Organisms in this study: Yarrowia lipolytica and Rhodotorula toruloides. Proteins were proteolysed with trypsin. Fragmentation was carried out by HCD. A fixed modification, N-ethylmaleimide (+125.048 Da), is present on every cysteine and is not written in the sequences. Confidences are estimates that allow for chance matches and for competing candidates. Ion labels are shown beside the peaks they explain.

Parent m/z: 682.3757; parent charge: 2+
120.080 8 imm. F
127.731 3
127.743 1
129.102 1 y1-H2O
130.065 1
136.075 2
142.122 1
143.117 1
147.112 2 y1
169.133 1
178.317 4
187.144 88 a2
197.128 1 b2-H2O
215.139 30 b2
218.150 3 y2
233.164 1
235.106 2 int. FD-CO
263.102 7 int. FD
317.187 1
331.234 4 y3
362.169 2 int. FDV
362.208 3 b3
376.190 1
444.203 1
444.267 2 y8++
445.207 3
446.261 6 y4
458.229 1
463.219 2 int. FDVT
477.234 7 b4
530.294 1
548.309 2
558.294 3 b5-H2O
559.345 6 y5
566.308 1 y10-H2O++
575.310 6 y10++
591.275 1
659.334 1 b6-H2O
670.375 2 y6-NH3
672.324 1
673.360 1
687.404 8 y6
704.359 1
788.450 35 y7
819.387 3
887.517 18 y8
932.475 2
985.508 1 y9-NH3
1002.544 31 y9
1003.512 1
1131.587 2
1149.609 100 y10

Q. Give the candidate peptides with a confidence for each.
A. TIFDVTQLDLAK [secure, 99%]

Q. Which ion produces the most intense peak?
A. m/z 1149.609 is y10: the last 10 residues (FDVTQLDLAK), charge 1+.

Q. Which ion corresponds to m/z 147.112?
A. It is y1 at m/z 147.112: the last residue (K), charge 1+.